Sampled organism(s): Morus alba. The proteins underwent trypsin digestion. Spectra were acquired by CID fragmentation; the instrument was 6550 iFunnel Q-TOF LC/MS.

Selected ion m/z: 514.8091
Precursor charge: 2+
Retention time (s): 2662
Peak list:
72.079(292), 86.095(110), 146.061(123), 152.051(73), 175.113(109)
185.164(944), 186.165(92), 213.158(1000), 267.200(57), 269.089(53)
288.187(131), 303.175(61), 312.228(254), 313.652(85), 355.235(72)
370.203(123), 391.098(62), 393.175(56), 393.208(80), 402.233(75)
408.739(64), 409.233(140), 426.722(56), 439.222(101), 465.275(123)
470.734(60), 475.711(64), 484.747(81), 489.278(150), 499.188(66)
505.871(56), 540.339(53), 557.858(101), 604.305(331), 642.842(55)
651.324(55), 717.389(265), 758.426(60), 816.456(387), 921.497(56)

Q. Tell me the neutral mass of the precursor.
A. M = (m/z − 1.00728) × 2 = 1027.604 Da.

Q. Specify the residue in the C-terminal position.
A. Arginine, written R.

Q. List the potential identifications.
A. {"VLVLDSVQR": "99%"}

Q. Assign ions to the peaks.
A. imm(V) (72.079), imm(L/I) (86.095), a2 (185.164), b2 (213.158), y2 (303.175), b3 (312.228), y8++ (465.275), y4 (489.278), b5 (540.339), y5 (604.305), y6 (717.389), y7 (816.456)

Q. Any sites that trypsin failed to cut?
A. No.

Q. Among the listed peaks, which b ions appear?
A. b2, b3 and b5.